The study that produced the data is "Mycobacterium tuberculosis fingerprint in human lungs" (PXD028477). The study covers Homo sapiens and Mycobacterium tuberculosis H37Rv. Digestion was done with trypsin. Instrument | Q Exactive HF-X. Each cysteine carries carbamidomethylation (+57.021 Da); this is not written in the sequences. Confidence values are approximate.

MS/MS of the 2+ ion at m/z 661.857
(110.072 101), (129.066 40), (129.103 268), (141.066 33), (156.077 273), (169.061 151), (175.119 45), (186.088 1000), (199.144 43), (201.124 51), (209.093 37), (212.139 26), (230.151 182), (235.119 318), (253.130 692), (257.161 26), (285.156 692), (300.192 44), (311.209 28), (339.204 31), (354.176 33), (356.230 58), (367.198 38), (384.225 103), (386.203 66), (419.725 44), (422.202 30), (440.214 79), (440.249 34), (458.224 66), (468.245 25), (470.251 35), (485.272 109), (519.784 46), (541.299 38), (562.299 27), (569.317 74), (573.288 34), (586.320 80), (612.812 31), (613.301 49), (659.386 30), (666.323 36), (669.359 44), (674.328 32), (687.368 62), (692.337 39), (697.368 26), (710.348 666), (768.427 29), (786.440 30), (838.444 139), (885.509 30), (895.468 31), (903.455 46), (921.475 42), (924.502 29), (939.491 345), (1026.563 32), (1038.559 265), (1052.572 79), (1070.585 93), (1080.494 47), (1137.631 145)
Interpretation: GQVVTKPGTTTPH (99%)
Elemental formula: C57H95N17O19; Calculated mass: 1321.6990 Da; Intensity explained: 81%; From protein: Elongation factor Tu (tuf, P9WNN1); Species: Mycobacterium tuberculosis; Precursor neutral mass: 1321.699 Da; Residues whose order the peaks leave open: G1-Q2, G8-T10
Assigned peaks: 110.07 -> imm. H | 156.08 -> y1 | 169.06 -> b2-NH3 | 186.09 -> b2 | 199.14 -> VV internal | 201.12 -> VT internal | 212.14 -> TK-H2O internal | 230.15 -> TK internal | 235.12 -> y2-H2O | 253.13 -> y2 | 257.16 -> a3 | 285.16 -> b3 | 300.19 -> VVT internal | 354.18 -> y3 | 356.23 -> a4 | 367.20 -> b4-NH3 | 384.23 -> b4 | 419.73 -> y8 2+ | 458.22 -> PGTTT internal | 468.25 -> b5-NH3 | 470.25 -> y9 2+ | 485.27 -> b5 | 519.78 -> y10 2+ | 569.32 -> y11 2+ | 613.30 -> y6 | 692.34 -> y7-H2O | 710.35 -> y7 | 838.44 -> y8 | 921.48 -> y9-H2O | 939.49 -> y9 | 1038.56 -> y10 | 1052.57 -> b11-H2O | 1070.59 -> b11 | 1137.63 -> y11